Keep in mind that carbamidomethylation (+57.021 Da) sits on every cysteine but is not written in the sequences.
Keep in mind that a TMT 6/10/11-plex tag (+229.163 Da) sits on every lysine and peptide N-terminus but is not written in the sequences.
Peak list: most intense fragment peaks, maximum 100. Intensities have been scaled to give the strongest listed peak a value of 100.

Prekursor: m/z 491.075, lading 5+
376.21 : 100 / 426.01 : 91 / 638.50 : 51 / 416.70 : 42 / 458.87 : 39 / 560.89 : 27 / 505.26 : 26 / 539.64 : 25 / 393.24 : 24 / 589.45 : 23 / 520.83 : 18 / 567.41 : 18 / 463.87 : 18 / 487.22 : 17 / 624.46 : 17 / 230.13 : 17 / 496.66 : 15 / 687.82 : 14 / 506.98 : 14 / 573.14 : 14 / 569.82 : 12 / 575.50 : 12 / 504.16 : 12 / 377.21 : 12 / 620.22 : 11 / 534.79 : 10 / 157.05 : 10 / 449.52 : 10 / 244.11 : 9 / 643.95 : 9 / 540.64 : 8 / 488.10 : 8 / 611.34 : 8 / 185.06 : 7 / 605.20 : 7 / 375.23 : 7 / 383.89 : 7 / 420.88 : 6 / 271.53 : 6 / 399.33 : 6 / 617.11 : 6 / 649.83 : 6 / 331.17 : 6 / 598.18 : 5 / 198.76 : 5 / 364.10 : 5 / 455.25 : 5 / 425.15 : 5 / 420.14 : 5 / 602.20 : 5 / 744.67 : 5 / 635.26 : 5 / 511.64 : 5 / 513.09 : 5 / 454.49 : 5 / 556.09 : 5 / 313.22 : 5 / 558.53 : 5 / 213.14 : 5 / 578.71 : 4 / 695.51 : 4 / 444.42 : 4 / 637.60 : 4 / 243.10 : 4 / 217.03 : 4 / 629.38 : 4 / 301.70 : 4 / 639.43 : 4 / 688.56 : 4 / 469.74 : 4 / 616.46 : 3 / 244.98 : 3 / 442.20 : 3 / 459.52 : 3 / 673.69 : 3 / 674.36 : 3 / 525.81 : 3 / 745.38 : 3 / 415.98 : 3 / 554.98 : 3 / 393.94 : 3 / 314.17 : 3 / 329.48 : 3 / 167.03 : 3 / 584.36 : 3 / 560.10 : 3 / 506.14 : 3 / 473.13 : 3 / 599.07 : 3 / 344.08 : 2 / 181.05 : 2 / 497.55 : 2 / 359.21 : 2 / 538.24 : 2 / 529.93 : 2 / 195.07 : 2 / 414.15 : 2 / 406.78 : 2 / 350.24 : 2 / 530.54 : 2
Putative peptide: KAS[+79.9663]LSLHVLETNDEK
Estimated probability: 85%
Could also be: KASLS[+79.9663]LHVLETNDEK (10%)
PTMs: phosphorylation on S3
Molecular formula: C96[13C]12H183N23[15N]3O35P
Monoisotopic mass: 2450.3390 Da
Intensity explained: 42%
Backbone bonds with an ion: 6 of 14
Explained peaks for the leading candidate: 376.21 (y(1)); 377.21 (y(1) M+1); 426.01 (b(7) 3+); 458.87 (b(8) 3+); 487.22 (y(2)-H2O); 505.26 (y(2)); 506.14 (y(2) M+1); 520.83 (b(6)-H3PO4 2+); 539.64 (y(7) 2+ or b(10) 3+); 569.82 (b(6) 2+); 620.22 (y(3)); 638.50 (b(7) 2+); 687.82 (b(8) 2+)

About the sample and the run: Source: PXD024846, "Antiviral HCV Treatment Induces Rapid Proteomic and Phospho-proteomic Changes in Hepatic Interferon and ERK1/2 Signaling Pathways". The biological source of the sample is Homo sapiens. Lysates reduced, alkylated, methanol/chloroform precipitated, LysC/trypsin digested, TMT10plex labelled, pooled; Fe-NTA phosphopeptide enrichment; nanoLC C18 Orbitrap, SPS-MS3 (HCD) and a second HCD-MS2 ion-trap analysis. Sample conditions: material: liver biopsy; clinical group: chronic hepatitis C virus infection; treatment: before and after direct-acting antiviral therapy mixed in TMT plex. The data come from Orbitrap Fusion. Low-resolution MS/MS; allow 0.5 m/z on fragment masses.